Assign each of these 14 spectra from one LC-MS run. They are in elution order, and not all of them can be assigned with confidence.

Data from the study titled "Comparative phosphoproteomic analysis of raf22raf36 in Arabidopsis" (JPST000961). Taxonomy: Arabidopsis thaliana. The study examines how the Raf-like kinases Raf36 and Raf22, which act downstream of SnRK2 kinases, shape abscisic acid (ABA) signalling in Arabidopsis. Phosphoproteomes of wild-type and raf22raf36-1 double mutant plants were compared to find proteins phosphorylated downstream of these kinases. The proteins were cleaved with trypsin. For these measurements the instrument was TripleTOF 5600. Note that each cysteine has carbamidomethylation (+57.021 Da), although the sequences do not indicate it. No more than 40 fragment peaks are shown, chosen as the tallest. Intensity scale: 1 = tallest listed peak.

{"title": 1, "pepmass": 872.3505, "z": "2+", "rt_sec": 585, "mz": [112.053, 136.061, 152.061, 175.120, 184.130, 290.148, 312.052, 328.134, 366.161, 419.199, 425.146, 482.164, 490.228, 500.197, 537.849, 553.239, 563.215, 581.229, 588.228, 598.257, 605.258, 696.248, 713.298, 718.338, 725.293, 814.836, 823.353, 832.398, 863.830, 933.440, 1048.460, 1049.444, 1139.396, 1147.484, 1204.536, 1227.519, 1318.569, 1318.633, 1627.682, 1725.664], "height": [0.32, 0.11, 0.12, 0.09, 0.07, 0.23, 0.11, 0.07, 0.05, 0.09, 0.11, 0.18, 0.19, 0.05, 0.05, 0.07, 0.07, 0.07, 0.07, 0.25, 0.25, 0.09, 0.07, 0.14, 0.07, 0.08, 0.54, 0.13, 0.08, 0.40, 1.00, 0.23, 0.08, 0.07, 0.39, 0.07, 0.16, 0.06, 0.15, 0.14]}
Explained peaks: y1 at 175.120, y2 at 290.148, y3 at 419.199, y4 at 490.228, y5 at 605.258, y6 at 718.338, y7 at 832.398, y8 at 933.440, y9 at 1048.460, y11 at 1204.536, y12 at 1318.569, b7 at 696.248, y5-NH3 at 588.228, b7-H3PO4 at 598.257, b8-H3PO4 at 713.298, b13-H3PO4 at 1227.519, precursor-H3PO4++ at 823.353, precursor-NH3++ at 863.830
Proposed peptides: {"SGS(ph)NNGVDTNLDAEDR": "toss-up, 60%", "S(ph)GSNNGVDTNLDAEDR": "long shot, 30%"}
The peaks do not settle the modification site.
Neutral mass: 1742.686 Da

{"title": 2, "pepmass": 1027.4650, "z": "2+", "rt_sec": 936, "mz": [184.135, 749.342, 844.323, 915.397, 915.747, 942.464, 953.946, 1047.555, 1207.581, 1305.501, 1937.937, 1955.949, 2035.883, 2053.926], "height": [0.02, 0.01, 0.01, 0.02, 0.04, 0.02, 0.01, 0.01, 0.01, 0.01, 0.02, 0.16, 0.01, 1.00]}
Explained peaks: y10 at 942.464, y13-H3PO4 at 1207.581, precursor at 2053.926
Proposed peptides: {"YSDVQRPVS(ph)GSGVASSYSK": "long shot, 25%", "YS(ph)DVQRPVSGSGVASSYSK": "long shot, 10%", "YSDVQRPVSGSGVASSYS(ph)K": "long shot, 5%", "YSDVQRPVSGSGVASS(ph)YSK": "long shot, 5%", "none of these": "toss-up, 55%"}
The peaks do not settle the modification site.
Neutral mass: 2052.915 Da

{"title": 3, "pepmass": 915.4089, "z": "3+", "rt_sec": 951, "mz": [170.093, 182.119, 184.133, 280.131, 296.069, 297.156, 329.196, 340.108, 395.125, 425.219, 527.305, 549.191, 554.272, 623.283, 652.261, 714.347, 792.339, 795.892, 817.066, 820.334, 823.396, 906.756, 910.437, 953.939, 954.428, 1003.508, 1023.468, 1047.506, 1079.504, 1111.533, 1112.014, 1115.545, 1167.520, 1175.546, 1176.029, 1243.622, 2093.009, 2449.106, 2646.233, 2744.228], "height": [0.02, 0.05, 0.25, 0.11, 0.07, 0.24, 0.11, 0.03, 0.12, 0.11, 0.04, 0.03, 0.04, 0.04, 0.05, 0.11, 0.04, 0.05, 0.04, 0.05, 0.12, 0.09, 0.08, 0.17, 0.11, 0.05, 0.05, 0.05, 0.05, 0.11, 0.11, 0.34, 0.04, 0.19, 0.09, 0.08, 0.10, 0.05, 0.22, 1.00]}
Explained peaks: y3 at 329.196, y11 at 1115.545, y12 at 1243.622, y15++ at 795.892, y17++ at 910.437, y18++ at 953.939, y20 at 2093.009, y21++ at 1111.533, y22++ at 1175.546, y23 at 2449.106, b2 at 296.069, b3 at 395.125, b3-H3PO4 at 297.156, b4-H3PO4 at 425.219, b7-H2O at 820.334, precursor at 2744.228
Proposed peptides: {"S(ph)QVQESVSNDTM(ox)VKPDSSTTPTPGR": "very likely, 90%"}
PTMs: phosphorylation on S1 and oxidation on M12
Organism: Arabidopsis thaliana
Neutral mass: 2743.205 Da

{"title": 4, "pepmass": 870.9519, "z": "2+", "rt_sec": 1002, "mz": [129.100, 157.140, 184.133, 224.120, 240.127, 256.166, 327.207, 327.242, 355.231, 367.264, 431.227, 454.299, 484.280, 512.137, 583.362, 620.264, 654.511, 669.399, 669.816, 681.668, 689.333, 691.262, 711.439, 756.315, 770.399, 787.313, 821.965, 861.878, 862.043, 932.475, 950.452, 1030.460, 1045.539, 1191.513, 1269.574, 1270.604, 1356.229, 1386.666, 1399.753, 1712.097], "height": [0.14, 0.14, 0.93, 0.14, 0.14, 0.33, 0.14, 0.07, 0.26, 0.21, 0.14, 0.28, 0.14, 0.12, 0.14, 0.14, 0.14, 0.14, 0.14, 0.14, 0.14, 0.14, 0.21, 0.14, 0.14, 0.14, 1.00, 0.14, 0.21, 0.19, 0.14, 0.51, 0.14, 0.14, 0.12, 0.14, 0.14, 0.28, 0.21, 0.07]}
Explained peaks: y8 at 1030.460, y11 at 1386.666, b3 at 256.166, b4 at 355.231, b5 at 454.299, b7 at 711.439, y3-H3PO4 at 327.207, y8-H3PO4 at 932.475, y10-H2O at 1269.574, b13-H3PO4 at 1399.753, precursor-H3PO4++ at 821.965
Proposed peptides: {"ALAVVEKPIEEHT(ph)PK": "very likely, 90%"}
PTMs: phosphorylation on T13
Organism: Arabidopsis thaliana
Neutral mass: 1739.889 Da

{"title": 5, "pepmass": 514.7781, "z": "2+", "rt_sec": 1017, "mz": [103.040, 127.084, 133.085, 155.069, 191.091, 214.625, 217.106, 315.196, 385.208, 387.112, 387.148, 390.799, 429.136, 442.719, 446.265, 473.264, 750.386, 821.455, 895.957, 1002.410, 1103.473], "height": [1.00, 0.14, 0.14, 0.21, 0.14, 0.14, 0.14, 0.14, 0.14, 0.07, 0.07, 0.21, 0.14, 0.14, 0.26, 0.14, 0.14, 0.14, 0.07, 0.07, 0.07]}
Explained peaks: -
Proposed peptides: not identified
Neutral mass: 1027.542 Da

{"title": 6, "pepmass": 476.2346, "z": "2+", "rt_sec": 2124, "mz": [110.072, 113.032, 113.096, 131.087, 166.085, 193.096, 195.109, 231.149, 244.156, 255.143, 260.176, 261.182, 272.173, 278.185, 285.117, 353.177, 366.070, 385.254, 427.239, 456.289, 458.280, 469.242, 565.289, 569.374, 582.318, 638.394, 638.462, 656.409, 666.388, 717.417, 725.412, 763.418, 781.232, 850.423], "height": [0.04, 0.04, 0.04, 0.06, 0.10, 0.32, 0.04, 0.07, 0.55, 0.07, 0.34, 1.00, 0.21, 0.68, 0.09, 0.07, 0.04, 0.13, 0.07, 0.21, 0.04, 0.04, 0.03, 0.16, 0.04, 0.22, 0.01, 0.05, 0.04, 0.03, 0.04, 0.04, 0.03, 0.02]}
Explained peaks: y2 at 272.173, y3 at 385.254, y4 at 456.289, y5 at 569.374, y6 at 656.409, y2-NH3 at 255.143, y6-H2O at 638.394, b3-H3PO4 at 285.117, b3-NH3 at 366.070, b5-H3PO4 at 469.242, b6-H3PO4 at 582.318, precursor-H3PO4++ at 427.239
Proposed peptides: {"T(ph)NSLALPR": "likely, 75%", "TNS(ph)LALPR": "long shot, 20%"}
The peaks do not settle the modification site.
Neutral mass: 950.455 Da

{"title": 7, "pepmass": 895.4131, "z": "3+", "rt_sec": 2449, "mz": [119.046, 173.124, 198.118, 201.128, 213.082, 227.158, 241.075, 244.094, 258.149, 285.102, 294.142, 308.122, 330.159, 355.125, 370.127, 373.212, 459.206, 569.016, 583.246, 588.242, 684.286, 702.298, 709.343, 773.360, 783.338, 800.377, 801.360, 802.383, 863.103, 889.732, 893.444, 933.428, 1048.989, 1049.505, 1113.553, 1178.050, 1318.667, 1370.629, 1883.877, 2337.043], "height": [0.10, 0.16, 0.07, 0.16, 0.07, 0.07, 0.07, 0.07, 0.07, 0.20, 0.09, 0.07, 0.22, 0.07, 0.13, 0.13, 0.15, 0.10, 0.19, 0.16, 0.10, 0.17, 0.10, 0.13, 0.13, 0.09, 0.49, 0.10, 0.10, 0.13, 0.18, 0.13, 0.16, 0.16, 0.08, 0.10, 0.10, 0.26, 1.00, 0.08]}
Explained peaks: y3 at 373.212, y13 at 1370.629, y18 at 1883.877, y20++ at 1048.989, y22++ at 1178.050, b3 at 330.159, b4 at 459.206, b5 at 588.242, b6 at 702.298, b7 at 801.360, y2-H2O at 258.149, y18-H3PO4++ at 893.444, y18-H2O++ at 933.428, y22-H2O at 2337.043, b6-H2O at 684.286, b7-H2O at 783.338, precursor-NH3+++ at 889.732, internal-EN at 244.094
Proposed peptides: {"SIEEENVPTTVDSGAADTTVKS(ph)PEK": "toss-up, 60%", "SIEEENVPTTVDSGAADT(ph)TVKSPEK": "long shot, 10%", "SIEEENVPTTVDSGAADTT(ph)VKSPEK": "long shot, 10%", "none of these": "long shot, 20%"}
The peaks do not settle the modification site.
Neutral mass: 2683.217 Da

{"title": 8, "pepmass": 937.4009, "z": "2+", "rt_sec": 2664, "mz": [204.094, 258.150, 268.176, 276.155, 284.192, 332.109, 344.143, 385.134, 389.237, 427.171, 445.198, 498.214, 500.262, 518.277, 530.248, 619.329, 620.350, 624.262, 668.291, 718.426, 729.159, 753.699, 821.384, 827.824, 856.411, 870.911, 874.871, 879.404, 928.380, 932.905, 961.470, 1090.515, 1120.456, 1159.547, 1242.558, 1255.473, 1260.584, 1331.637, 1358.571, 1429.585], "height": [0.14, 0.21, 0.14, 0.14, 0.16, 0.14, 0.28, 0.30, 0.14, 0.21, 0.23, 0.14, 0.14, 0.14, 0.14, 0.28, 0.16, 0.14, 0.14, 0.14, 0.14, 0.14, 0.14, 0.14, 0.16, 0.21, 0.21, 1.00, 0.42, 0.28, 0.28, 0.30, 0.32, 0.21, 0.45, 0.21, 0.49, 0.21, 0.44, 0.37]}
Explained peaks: y2 at 276.155, y3 at 389.237, y4 at 518.277, y5 at 619.329, y8 at 961.470, y9 at 1090.515, y11 at 1358.571, y12 at 1429.585, b3 at 344.143, b4 at 445.198, b11 at 1255.473, y2-H2O at 258.150, y4-H2O at 500.262, y10-H3PO4 at 1159.547, y11-H3PO4 at 1260.584, y12-H3PO4 at 1331.637, b5-H2O at 498.214, precursor-H2O++ at 928.380, internal-DDT at 332.109
Proposed peptides: {"IDDTATS(ph)ENEVTEIEK": "very likely, 95%"}
PTMs: phosphorylation on S7
Neutral mass: 1872.787 Da

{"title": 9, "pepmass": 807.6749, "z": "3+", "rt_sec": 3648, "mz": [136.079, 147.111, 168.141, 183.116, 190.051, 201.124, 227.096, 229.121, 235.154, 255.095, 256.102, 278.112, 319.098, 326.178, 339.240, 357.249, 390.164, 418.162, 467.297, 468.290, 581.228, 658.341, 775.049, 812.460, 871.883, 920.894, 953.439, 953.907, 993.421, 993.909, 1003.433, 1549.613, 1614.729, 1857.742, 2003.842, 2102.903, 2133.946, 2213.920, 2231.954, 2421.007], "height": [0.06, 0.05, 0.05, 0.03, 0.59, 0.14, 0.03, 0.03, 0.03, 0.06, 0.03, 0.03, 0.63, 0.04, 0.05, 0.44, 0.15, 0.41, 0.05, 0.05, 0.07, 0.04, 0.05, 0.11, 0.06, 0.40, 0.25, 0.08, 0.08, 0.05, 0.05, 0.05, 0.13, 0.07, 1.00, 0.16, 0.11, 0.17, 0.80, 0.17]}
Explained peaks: y1 at 147.111, y3 at 357.249, y7 at 812.460, y15++ at 920.894, y16 at 2003.842, y17 at 2102.903, y18 at 2231.954, b1 at 190.051, b2 at 319.098, b3 at 418.162, b4 at 581.228, y3-H2O at 339.240, y4-H2O at 467.297, y4-NH3 at 468.290, y16-H3PO4++ at 953.439, y16-H2O++ at 993.421, y16-NH3++ at 993.909, y18-H3PO4 at 2133.946, y18-H2O at 2213.920, a3 at 390.164, precursor at 2421.007, internal-YN at 278.112
Proposed peptides: {"(ac)-M(ox)EVYNDDTEMRS(ph)PETQPIK": "likely, 65%", "(ac)-M(ox)EVYNDDT(ph)EMRSPETQPIK": "long shot, 25%"}
The peaks do not settle the modification site.
Organism: Arabidopsis thaliana
Neutral mass: 2420.003 Da

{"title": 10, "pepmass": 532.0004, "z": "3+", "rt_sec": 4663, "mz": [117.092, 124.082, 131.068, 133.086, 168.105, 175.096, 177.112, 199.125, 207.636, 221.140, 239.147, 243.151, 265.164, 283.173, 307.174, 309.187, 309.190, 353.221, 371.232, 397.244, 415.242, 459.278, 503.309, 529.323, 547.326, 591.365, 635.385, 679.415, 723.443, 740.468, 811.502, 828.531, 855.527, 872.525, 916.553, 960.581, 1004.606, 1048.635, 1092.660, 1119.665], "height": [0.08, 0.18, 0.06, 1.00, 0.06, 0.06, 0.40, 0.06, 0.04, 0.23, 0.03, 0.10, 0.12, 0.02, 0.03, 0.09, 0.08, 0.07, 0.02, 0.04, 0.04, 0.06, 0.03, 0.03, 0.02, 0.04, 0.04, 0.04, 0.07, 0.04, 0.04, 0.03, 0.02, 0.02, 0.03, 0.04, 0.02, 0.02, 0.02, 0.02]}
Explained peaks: -
Proposed peptides: unassigned
Neutral mass: 1592.979 Da

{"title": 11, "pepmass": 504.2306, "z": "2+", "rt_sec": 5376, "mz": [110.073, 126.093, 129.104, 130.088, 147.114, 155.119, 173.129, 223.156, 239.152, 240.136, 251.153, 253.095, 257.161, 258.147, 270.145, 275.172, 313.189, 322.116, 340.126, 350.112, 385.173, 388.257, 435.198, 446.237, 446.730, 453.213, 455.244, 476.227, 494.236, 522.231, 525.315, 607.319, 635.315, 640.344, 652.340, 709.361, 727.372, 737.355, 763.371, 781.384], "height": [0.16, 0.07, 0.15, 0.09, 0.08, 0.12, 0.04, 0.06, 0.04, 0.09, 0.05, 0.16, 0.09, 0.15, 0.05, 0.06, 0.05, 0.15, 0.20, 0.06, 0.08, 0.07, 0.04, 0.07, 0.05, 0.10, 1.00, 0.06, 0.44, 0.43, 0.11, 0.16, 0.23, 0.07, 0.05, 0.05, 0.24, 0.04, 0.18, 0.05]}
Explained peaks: y1 at 147.114, y2 at 275.172, y3 at 388.257, y4 at 525.315, y5 at 640.344, y6 at 727.372, y1-H2O at 129.104, y1-NH3 at 130.088, y2-H2O at 257.161, y2-NH3 at 258.147, y6-H2O at 709.361, b3-H3PO4 at 270.145, b3-H2O at 350.112, b4-H3PO4 at 385.173, b5-H3PO4 at 522.231, b6-H3PO4 at 635.315, b7-H3PO4 at 763.371, a2 at 253.095, a3 at 340.126, precursor-H3PO4++ at 455.244, internal-HI-CO at 223.156, internal-HI at 251.153, internal-LSDH at 453.213, internal-DHIQ at 494.236, Imm-H at 110.073
Proposed peptides: {"S(ph)LSDHIQK": "near certain, 98%"}
PTMs: phosphorylation on S1
Neutral mass: 1006.447 Da

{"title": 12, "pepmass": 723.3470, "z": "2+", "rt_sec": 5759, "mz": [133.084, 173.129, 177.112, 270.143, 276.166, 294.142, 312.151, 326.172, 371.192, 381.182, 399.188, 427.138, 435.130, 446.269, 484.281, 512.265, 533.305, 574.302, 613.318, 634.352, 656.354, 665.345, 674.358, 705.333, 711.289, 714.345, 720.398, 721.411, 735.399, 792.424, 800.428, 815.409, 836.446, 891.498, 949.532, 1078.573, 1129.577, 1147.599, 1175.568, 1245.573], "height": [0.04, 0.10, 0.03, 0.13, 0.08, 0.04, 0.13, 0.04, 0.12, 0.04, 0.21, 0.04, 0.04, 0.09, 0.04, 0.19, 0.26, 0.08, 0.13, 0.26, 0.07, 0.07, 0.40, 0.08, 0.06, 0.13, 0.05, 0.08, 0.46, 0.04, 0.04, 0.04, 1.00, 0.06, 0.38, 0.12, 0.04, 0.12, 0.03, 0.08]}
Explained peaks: y2 at 276.166, y4 at 446.269, y5 at 533.305, y6 at 634.352, y7 at 735.399, y8 at 836.446, y9 at 949.532, y10 at 1078.573, y11 at 1245.573, b6 at 711.289, y11-H3PO4 at 1147.599, y11-H3PO4++ at 574.302, b3-H3PO4 at 270.143, b4-H3PO4 at 399.188, b6-H3PO4 at 613.318, b8-H3PO4 at 815.409, a2 at 173.129, precursor-H3PO4++ at 674.358, precursor-H2O++ at 714.345
Proposed peptides: {"SLS(ph)ELTTTSGLTR": "near certain, 98%"}
PTMs: phosphorylation on S3
Neutral mass: 1444.679 Da

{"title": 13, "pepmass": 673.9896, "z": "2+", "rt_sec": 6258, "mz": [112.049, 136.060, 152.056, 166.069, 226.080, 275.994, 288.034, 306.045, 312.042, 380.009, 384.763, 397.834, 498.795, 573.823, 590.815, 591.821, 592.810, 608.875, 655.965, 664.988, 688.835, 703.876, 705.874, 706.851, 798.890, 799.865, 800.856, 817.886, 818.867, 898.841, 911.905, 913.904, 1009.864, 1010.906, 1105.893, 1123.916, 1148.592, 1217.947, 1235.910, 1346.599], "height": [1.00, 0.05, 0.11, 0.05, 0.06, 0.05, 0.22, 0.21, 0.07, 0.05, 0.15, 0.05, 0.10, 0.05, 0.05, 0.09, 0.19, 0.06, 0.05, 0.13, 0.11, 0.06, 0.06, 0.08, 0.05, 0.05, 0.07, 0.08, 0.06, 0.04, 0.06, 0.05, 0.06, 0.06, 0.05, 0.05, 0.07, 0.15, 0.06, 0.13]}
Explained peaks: -
Proposed peptides: no peptide assigned
Neutral mass: 1345.965 Da

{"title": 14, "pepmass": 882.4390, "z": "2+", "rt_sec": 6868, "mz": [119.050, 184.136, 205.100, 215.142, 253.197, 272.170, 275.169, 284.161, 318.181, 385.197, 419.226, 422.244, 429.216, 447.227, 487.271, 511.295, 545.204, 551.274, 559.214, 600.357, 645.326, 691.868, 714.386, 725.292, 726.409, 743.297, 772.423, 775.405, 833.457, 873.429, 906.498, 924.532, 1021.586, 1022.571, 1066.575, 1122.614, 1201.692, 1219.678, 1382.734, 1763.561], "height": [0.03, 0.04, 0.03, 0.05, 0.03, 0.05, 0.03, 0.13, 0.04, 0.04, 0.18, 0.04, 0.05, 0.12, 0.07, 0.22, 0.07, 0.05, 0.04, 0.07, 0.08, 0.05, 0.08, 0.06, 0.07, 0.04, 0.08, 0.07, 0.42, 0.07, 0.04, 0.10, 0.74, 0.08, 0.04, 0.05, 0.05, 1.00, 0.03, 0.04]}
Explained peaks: y2 at 272.170, y4 at 487.271, y5 at 600.357, y6 at 714.386, y8 at 924.532, y9 at 1021.586, y9++ at 511.295, y10 at 1122.614, y11 at 1219.678, y12 at 1382.734, y12++ at 691.868, b2 at 215.142, b4 at 545.204, b6 at 743.297, y8-H2O at 906.498, y11-H2O at 1201.692, b3-H3PO4 at 284.161, b4-H3PO4 at 447.227, b6-H3PO4 at 645.326, b6-H2O at 725.292, b10-H3PO4 at 1066.575, precursor-H3PO4++ at 833.457, precursor-H2O++ at 873.429, internal-PPLN at 422.244
Proposed peptides: {"TLS(ph)YPTPPLNLQSPR": "likely, 80%", "T(ph)LSYPTPPLNLQSPR": "long shot, 15%"}
The peaks do not settle the modification site.
Neutral mass: 1762.863 Da